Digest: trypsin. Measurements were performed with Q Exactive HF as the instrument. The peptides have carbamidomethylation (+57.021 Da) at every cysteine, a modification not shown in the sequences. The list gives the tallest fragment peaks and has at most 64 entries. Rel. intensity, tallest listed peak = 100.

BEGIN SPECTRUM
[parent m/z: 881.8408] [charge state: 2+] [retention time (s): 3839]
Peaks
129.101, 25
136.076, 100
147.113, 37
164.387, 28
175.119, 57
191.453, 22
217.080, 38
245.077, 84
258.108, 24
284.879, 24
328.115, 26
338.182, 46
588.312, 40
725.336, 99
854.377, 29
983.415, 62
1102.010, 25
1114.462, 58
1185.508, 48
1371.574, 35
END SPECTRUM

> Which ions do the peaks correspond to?
y1 175.12
y2 338.18
y6 725.34
y7 854.38
y8 983.42
y9 1114.46
y10 1185.51
y12 1371.57
b2 245.08
b3-CH4SO 328.12
a2 217.08
internal GEA 258.11
imm Y 136.08

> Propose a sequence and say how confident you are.
DEM(+15.99)GEAMEEGCGIYR
Certainty: near certain
Close rivals: none in contention

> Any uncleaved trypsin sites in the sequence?
No site was missed.

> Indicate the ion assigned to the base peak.
The ion observed at m/z 136.076 is imm Y. It represents the immonium ion of tyrosine.

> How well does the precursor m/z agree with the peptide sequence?
The calculated value is m/z 881.8395, and the resulting error is +1.5 ppm.